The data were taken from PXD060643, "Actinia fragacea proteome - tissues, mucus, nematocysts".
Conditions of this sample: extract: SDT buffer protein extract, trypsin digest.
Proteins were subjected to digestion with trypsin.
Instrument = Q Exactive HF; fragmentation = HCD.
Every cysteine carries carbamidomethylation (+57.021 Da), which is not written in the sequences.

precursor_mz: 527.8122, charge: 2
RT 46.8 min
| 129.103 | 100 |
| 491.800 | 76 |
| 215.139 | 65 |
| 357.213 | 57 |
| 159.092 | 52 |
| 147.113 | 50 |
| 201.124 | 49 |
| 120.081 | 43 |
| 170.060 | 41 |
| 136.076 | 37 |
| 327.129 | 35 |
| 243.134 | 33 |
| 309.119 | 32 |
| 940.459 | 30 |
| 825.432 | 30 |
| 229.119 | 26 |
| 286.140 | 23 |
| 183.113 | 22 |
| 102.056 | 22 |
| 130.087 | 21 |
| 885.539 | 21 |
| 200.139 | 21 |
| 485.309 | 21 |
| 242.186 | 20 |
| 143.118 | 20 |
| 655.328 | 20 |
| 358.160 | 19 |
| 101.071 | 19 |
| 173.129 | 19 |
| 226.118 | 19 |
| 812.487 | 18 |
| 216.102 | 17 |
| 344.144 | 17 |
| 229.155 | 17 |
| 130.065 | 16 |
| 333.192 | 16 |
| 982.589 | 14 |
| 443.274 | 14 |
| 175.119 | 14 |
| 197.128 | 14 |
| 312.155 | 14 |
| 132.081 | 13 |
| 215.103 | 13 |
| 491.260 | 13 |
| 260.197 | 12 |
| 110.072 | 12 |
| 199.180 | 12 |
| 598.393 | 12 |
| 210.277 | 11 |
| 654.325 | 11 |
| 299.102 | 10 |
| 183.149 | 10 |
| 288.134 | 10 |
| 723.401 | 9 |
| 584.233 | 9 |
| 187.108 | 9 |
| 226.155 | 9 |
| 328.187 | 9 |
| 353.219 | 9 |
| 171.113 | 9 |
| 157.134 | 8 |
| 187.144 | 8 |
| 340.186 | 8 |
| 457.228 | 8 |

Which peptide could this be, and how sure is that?
IEDVLKPQL (secure)

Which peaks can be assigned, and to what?
immonium Q = 101.07, immonium E = 102.06, a2 = 215.14, b2 = 243.13, y3-17 = 340.19, y3 = 357.21, b3 = 358.16, b4 = 457.23, y4 = 485.31, y5 = 598.39, y7 = 812.49

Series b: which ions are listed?
b2, b3 and b4.

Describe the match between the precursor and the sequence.
The calculated value is m/z 527.8108, and the resulting error is +2.7 ppm.